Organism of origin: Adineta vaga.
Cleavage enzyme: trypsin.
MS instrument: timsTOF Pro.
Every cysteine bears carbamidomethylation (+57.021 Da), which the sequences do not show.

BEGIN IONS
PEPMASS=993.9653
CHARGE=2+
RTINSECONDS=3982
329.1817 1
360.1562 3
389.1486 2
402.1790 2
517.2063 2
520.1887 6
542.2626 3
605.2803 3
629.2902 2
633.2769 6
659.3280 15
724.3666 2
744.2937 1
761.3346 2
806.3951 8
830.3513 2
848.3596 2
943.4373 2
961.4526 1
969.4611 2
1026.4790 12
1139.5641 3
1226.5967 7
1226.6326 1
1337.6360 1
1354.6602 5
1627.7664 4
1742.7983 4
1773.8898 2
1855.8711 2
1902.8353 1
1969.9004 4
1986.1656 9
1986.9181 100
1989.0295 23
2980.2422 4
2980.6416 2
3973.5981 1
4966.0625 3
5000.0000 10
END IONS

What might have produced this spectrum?
#1 MLDCIQSIGYFPSHYR (prob. 99%)

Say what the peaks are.
659.33 [y5], 806.40 [y6], 969.46 [y7], 1026.48 [y8], 1139.56 [y9], 1226.60 [y10], 1354.66 [y11], 1627.77 [y13], 1742.80 [y14], 1855.87 [y15], 360.16 [b3], 520.19 [b4], 633.28 [b5], 761.33 [b6], 848.36 [b7], 961.45 [b8], 605.28 [y10-17^2+], 1337.64 [y11-17], 830.35 [b7-18], 943.44 [b8-18], 1986.92 [precursor], 329.18 [internal IQS], 389.15 [internal LDC], 402.18 [internal CIQ], 517.21 [internal DCIQ]

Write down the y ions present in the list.
y5, y6, y7, y8, y9, y10, y11, y13, y14 and y15.